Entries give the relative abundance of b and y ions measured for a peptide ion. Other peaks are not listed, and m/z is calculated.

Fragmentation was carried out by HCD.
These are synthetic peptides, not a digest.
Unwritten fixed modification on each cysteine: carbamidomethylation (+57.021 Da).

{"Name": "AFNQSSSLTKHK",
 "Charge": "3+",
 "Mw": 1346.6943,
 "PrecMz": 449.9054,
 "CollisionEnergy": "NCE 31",
 "ions": [[147.113, 21, "y1"], [219.113, 38, "b2"], [257.161, 2, "y4^2"], [284.172, 35, "y2"], [313.703, 1, "y5^2"], [333.156, 5, "b3"], [357.219, 5, "y6^2"], [400.735, 8, "y7^2"], [412.267, 9, "y3"], [444.251, 25, "y8^2"], [461.214, 5, "b4"], [508.280, 17, "y9^2"], [565.302, 100, "y10^2"], [626.398, 9, "y5"], [638.836, 21, "y11^2"], [713.430, 18, "y6"], [800.462, 27, "y7"], [887.495, 56, "y8"], [1015.553, 2, "y9"]]}

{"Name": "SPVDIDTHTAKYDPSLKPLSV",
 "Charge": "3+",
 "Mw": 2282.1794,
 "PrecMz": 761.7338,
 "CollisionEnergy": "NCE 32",
 "ions": [[118.086, 4, "y1"], [185.092, 86, "b2"], [205.118, 21, "y2"], [284.160, 29, "b3"], [318.202, 5, "y3"], [399.187, 64, "b4"], [415.255, 100, "y4"], [420.763, 20, "y8^2"], [433.206, 2, "b8^2"], [483.730, 2, "b9^2"], [512.271, 10, "b5"], [543.350, 24, "y5"], [583.296, 9, "b11^2"], [623.856, 4, "y11^2"], [627.298, 10, "b6"], [656.434, 5, "y6"], [659.374, 3, "y12^2"], [664.828, 9, "b12^2"], [709.898, 4, "y13^2"], [722.341, 35, "b13^2"], [728.346, 7, "b7"], [743.466, 7, "y7"], [778.428, 7, "y14^2"], [814.384, 5, "b15^2"], [828.951, 12, "y15^2"], [840.519, 74, "y8"], [865.405, 6, "b8"], [870.926, 9, "b16^2"], [886.465, 11, "y16^2"], [934.973, 7, "b17^2"], [943.007, 16, "y17^2"], [955.546, 8, "y9"], [966.453, 10, "b9"], [983.499, 3, "b18^2"], [1000.520, 35, "y18^2"], [1037.490, 10, "b10"], [1050.055, 19, "y19^2"], [1098.581, 3, "y20^2"], [1118.609, 11, "y10"], [1246.704, 4, "y11"], [1317.741, 3, "y12"], [1418.789, 5, "y13"], [1443.675, 9, "b13"]]}

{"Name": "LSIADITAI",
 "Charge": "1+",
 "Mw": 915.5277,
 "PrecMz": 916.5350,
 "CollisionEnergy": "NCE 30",
 "ions": [[201.123, 61, "b2"], [314.207, 83, "b3"], [385.245, 64, "b4"], [500.271, 59, "b5"], [613.356, 100, "b6"], [714.403, 8, "b7"]]}

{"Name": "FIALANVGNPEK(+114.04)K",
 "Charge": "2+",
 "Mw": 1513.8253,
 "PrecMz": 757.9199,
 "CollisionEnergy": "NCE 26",
 "ions": [[147.113, 9, "y1"], [261.160, 37, "b2"], [332.197, 67, "b3"], [389.251, 12, "y2"], [445.281, 17, "b4"], [500.265, 4, "y8^2"], [516.318, 13, "b5"], [518.293, 3, "y3"], [535.783, 5, "y9^2"], [592.325, 15, "y10^2"], [615.346, 50, "y4"], [627.844, 35, "y11^2"], [630.361, 9, "b6"], [684.386, 9, "y12^2"], [786.410, 100, "y6"], [885.479, 26, "y7"], [900.494, 4, "b9"], [999.522, 72, "y8"], [1070.559, 76, "y9"], [1126.589, 2, "b11"], [1183.643, 22, "y10"], [1254.680, 40, "y11"], [1368.727, 4, "b12"]]}

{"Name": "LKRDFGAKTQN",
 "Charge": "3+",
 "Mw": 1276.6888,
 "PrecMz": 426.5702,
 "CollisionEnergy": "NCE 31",
 "ions": [[133.061, 83, "y1"], [257.161, 62, "b4^2"], [261.119, 8, "y2"], [330.695, 15, "b5^2"], [359.206, 7, "b6^2"], [362.167, 8, "y3"], [394.724, 37, "b7^2"], [458.772, 16, "b8^2"], [490.262, 16, "y4"], [509.296, 25, "b9^2"], [513.314, 35, "b4"], [518.762, 36, "y9^2"], [561.299, 12, "y5"], [573.325, 18, "b10^2"], [582.810, 100, "y10^2"], [618.321, 24, "y6"], [660.383, 6, "b5"], [765.389, 8, "y7"], [788.441, 22, "b7"], [916.536, 7, "b8"]]}

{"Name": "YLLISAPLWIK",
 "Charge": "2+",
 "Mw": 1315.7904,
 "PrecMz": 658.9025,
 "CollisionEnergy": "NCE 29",
 "ions": [[147.113, 3, "y1"], [260.197, 4, "y2"], [277.155, 95, "b2"], [390.239, 46, "b3"], [446.276, 7, "y3"], [464.287, 1, "y8^2"], [503.323, 3, "b4"], [656.413, 32, "y5"], [727.450, 17, "y6"], [814.482, 100, "y7"], [927.566, 62, "y8"], [1040.650, 70, "y9"], [1153.734, 5, "y10"]]}

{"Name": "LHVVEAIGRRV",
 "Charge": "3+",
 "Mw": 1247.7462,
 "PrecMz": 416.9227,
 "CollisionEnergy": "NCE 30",
 "ions": [[118.086, 1, "y1"], [251.150, 24, "b2"], [336.219, 1, "y6^2"], [350.219, 2, "b3"], [400.741, 5, "y7^2"], [450.275, 38, "y8^2"], [499.809, 100, "y9^2"], [568.338, 23, "y10^2"]]}